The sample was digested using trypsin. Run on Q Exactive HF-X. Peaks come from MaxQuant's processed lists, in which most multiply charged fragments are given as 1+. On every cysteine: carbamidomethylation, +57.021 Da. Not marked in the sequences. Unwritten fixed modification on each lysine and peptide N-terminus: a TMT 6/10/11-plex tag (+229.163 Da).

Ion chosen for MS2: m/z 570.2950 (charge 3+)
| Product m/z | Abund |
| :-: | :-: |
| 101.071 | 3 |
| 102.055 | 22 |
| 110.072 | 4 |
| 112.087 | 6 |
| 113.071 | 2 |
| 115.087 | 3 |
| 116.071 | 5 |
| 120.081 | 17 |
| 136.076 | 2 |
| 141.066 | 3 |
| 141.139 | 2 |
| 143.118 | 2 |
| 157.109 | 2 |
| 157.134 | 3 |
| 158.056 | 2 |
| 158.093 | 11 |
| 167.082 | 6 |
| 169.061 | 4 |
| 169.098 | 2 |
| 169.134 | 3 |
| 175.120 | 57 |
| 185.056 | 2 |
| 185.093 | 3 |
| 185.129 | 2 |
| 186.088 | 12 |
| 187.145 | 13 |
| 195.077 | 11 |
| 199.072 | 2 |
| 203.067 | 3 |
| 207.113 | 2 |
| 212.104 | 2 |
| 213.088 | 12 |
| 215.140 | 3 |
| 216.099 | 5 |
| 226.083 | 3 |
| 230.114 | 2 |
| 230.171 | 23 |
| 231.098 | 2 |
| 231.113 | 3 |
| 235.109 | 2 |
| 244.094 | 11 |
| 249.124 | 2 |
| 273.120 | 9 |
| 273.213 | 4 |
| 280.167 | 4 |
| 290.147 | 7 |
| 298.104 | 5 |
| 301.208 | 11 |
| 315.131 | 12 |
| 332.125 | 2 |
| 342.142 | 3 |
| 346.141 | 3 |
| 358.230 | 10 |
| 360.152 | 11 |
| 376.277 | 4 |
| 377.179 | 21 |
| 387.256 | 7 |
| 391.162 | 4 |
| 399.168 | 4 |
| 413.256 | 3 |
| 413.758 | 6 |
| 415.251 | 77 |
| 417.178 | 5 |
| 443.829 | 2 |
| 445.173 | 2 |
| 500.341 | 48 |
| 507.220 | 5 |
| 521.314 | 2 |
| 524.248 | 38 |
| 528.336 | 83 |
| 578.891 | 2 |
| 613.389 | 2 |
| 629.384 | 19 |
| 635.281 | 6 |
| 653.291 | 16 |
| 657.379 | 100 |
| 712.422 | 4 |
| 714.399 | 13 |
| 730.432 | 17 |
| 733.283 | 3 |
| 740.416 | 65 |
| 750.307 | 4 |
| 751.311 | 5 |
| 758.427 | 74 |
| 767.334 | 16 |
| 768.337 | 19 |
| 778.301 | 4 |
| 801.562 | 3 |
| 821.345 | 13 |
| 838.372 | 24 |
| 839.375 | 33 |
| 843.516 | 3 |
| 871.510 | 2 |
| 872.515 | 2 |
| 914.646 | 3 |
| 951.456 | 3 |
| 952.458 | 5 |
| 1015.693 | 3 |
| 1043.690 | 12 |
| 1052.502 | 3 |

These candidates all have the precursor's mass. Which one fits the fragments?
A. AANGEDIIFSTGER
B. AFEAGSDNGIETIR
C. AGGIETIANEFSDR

C, AGGIETIANEFSDR. The b and y ions that match come to 2 for A, 2 for B and 16 for C.

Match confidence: 99%
Peak labels: immonium E = 102.06, immonium R-NH3 = 112.09, immonium F = 120.08, y1-H2O+ = 157.11, int(IA-CO) = 157.13, y1-NH3+ = 158.09, y1+ = 175.12, int(SD-H2O) = 185.06, int(IA) = 185.13, int(AN) = 186.09, int(TI-CO) = 187.15, int(SD) = 203.07, int(FS-CO) = 207.11, int(ET-H2O) = 213.09, int(TI) = 215.14, int(NE-CO) = 216.10, int(NE-H2O) = 226.08, cleaved tag = 230.17, int(ET) = 231.10, int(FS) = 235.11, int(NE) = 244.09, y2-NH3+ = 273.12, a1+ = 273.21, y2+ = 290.15, b1+ = 301.21, int(ANE) = 315.13, b2+ = 358.23, y3-NH3+ = 360.15, y3+ = 377.18, a3+ = 387.26, int(NEF) = 391.16, b3+ = 415.25, a4+ = 500.34, y4-NH3+ = 507.22, y4+ = 524.25, b4+ = 528.34, a5+ = 629.38, y5-H2O+ = 635.28, y5+ = 653.29, b5+ = 657.38, a6+ = 730.43, b6-H2O+ = 740.42, y6-NH3+ = 750.31, b6+ = 758.43, y6+ = 767.33, y7-NH3+ = 821.35, y7+ = 838.37, a7+ = 843.52, b7+ = 871.51, b7+ isotope = 872.52, y8+ = 951.46, y9+ = 1052.50